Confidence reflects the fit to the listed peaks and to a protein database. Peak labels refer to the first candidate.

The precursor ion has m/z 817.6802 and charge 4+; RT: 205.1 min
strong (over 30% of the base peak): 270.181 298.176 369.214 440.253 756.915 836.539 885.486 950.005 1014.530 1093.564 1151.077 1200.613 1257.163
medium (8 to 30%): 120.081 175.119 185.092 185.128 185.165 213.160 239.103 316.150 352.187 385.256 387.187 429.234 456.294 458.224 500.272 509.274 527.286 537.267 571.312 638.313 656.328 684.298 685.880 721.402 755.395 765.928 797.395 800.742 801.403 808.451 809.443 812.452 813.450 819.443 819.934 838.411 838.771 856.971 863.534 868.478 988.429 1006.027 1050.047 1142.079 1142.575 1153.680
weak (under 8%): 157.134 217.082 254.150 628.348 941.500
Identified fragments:
157.134 → AI-CO internal
175.119 → y1+
185.092 → b2+
185.128 → AI internal
185.165 → VL-CO internal
213.160 → VL internal
217.082 → SE internal
270.181 → a3+
298.176 → b3+
316.150 → SEV internal
369.214 → b4+
387.187 → ASEV internal
429.234 → SEVL internal
440.253 → b5+
509.274 → b6-H2O+
527.286 → b6+
638.313 → b7-H2O+
656.328 → b7+
685.880 → y12++
721.402 → y13++
755.395 → b8+
756.915 → y14++
800.742 → y23+++
856.971 → y16++
868.478 → b9+
885.486 → y17++
941.500 → y18-NH3++
950.005 → y18++
1014.530 → y19++
1050.047 → y20++
1093.564 → y21++
1142.079 → y22-H2O++
1142.575 → y22-H2O++ isotope
1151.077 → y22++
1200.613 → y23++
1257.163 → y24++
Leading candidate: (ac)-AAIAASEVLVDSAEEGSLAAAAELAAQKREQR
Posterior probability: 99%
Modified residues: acetylation on the N-terminus; Precursor error: +5.3 ppm; Share of listed intensity explained: 73%; Protein: Pre-mRNA-splicing factor SYF2 (SYF2, O95926); Order taken from the database: A1-A2, S17-L18, A21-Q31

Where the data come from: The analysed material came from Homo sapiens. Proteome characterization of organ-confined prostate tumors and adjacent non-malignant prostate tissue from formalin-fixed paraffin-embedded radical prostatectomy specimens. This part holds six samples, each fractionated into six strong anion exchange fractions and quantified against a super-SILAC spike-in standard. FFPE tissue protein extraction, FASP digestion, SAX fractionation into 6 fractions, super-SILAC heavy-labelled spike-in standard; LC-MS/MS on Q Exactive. Enzyme: trypsin. These are HCD spectra.